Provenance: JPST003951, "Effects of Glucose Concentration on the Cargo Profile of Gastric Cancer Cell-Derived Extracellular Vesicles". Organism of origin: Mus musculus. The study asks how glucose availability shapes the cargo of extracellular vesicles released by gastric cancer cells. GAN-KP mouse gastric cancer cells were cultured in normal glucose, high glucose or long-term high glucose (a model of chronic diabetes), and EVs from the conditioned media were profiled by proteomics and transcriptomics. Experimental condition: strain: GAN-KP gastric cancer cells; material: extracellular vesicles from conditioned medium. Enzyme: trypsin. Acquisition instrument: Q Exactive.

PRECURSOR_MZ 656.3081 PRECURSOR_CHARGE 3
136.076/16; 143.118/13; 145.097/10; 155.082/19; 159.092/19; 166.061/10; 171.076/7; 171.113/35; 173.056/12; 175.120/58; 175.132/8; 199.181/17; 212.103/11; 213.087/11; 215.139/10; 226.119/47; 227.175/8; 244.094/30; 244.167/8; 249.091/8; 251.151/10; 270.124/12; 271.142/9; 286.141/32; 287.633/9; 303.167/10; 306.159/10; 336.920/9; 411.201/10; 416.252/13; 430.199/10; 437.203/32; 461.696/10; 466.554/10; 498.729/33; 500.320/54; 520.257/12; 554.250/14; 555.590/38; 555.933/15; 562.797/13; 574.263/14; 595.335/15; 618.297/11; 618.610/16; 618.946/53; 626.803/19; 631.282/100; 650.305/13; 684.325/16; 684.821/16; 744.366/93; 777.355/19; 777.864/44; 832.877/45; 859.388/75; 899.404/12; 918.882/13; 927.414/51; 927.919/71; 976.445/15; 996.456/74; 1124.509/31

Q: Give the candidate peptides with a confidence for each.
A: IGDQWDKQHDLGHMMR, 0.99

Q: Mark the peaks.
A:
631.282  y5
744.366  y6
859.388  y7
996.456  y8
927.919  y15²⁺ isotope
175.120  y1
927.414  y15²⁺
832.877  y13-NH3²⁺
171.113  b2
498.729  y8²⁺
437.203  y3
286.141  b3
1124.509  y9
244.094  internal-DQ
626.803  y10²⁺
777.355  y12²⁺
159.092  W immonium
684.821  y11²⁺ isotope
684.325  y11²⁺
618.610  y15³⁺
574.263  y4
554.250  y9-NH3²⁺
918.882  y15-NH3²⁺
143.118  a2
650.305  prec-H2O³⁺
173.056  internal-GD
618.297  y10-NH3²⁺
306.159  y2
430.199  y7²⁺
287.633  y4²⁺